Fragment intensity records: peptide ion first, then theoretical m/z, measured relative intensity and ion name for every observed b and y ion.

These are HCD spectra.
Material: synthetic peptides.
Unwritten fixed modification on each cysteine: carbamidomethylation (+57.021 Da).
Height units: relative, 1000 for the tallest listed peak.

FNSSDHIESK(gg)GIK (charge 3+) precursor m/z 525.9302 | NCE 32
147.113   180 [y1+],
260.197   50 [y2+],
262.119   180 [b2+],
317.218   110 [y3+],
513.291   280 [y8++],
559.356   40 [y4+],
570.804   140 [y9++],
614.320   140 [y10++],
646.388   180 [y5+],
657.836   1000 [y11++],
714.857   890 [y12++],
775.431   410 [y6+],
888.515   270 [y7+],
1025.574   70 [y8+],
1140.601   40 [y9+]

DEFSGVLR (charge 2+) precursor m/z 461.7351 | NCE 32
175.119   150 [y1+],
245.077   480 [b2+],
288.203   80 [y2+],
339.700   10 [y6++],
387.271   40 [y3+],
392.145   30 [b3+],
444.293   400 [y4+],
531.325   1000 [y5+],
678.393   950 [y6+],
807.436   20 [y7+]

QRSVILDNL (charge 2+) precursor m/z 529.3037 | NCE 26
132.102   120 [y1+],
246.145   280 [y2+],
285.167   40 [b2+],
292.679   60 [b5++],
349.221   110 [b6++],
361.172   120 [y3+],
372.199   20 [b3+],
406.735   180 [b7++],
463.756   140 [b8++],
471.267   230 [b4+],
474.256   100 [y4+],
584.352   1000 [b5+],
587.340   20 [y5+],
697.436   670 [b6+],
812.462   740 [b7+],
926.505   300 [b8+]

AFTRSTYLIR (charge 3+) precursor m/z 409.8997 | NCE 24
175.119   40 [y1+],
219.113   40 [b2+],
282.679   10 [y4++],
288.203   70 [y2+],
401.287   130 [y3+],
454.769   30 [y7++],
505.293   1000 [y8++],
564.350   60 [y4+],
578.827   360 [y9++],
664.341   30 [b6+],
752.430   20 [y6+],
827.405   20 [b7+]

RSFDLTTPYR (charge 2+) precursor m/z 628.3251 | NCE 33
175.119   571 [y1+],
506.236   857 [b4+],
619.320   428 [b5+],
750.414   1000 [y6+],
821.415   428 [b7+],
1081.531   143 [b9+],
1099.542   286 [y9+]

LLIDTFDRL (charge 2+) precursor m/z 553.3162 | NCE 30
227.175   680 [b2+],
288.203   70 [y2+],
340.259   30 [b3+],
403.230   50 [y3+],
440.232   40 [y7++],
550.298   100 [y4+],
651.346   330 [y5+],
766.373   730 [y6+],
879.457   1000 [y7+],
992.541   150 [y8+]

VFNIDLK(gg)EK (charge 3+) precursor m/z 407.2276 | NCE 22
147.113   100 [y1+],
247.144   390 [b2+],
259.650   50 [y3++],
276.155   340 [y2+],
316.192   130 [y4++],
361.187   320 [b3+],
373.706   50 [y5++],
430.248   150 [y6++],
474.271   180 [b4+],
487.269   290 [y7++],
518.293   800 [y3+],
560.803   590 [y8++],
589.298   350 [b5+],
631.377   500 [y4+],
702.382   50 [b6+],
746.404   1000 [y5+],
859.488   400 [y6+],
973.531   60 [y7+]

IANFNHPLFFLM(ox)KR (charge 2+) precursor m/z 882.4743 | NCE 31
175.119   227 [y1+],
185.128   57 [b2+],
299.171   216 [b3+],
303.214   57 [y2+],
446.240   57 [b4+],
450.249   45 [y3+],
534.307   68 [y8++],
560.283   114 [b5+],
563.333   57 [y4+],
602.837   91 [y9++],
659.858   45 [y10++],
697.342   602 [b6+],
710.402   102 [y5+],
733.392   80 [y11++],
790.414   136 [y12++],
825.932   114 [y13++],
857.470   91 [y6+],
907.478   57 [b8+],
970.554   68 [y7+],
1054.547   68 [b9+],
1067.607   1000 [y8+],
1201.615   68 [b10+],
1204.666   159 [y9+],
1314.699   45 [b11+],
1318.709   91 [y10+],
1589.830   23 [b13+]

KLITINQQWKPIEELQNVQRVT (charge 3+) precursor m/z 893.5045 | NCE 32
242.186   407 [b2+],
355.270   778 [b3+],
375.235   296 [y3+],
406.255   74 [b7++],
456.318   222 [b4+],
503.294   407 [y4+],
563.324   37 [b9++],
569.402   407 [b5+],
602.362   259 [y5+],
675.898   74 [b11++],
683.445   111 [b6+],
713.388   296 [y12++],
716.405   556 [y6+],
732.440   74 [b12++],
777.436   333 [y13++],
811.504   222 [b7+],
844.464   703 [y7+],
861.483   74 [b14++],
870.476   37 [y14++],
918.025   74 [b15++],
934.505   37 [y15++],
939.562   444 [b8+],
957.548   407 [y8+],
998.534   74 [y16++],
1039.076   37 [b17++],
1055.556   296 [y17++],
1086.590   407 [y9+],
1088.610   37 [b18++],
1112.098   185 [y18++],
1125.641   333 [b9+],
1162.621   444 [y19++],
1215.633   444 [y10+],
1219.164   481 [y20++],
1253.736   111 [b10+],
1275.706   185 [y21++],
1328.717   111 [y11+],
1425.770   1000 [y12+],
1553.865   37 [y13+]

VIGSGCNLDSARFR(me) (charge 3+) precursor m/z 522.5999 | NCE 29
213.160   50 [b2+],
325.690   20 [y5++],
576.783   10 [y9++],
605.293   50 [y10++],
648.809   60 [y11++],
650.373   20 [y5+],
677.320   1000 [y12++],
733.862   100 [y13++]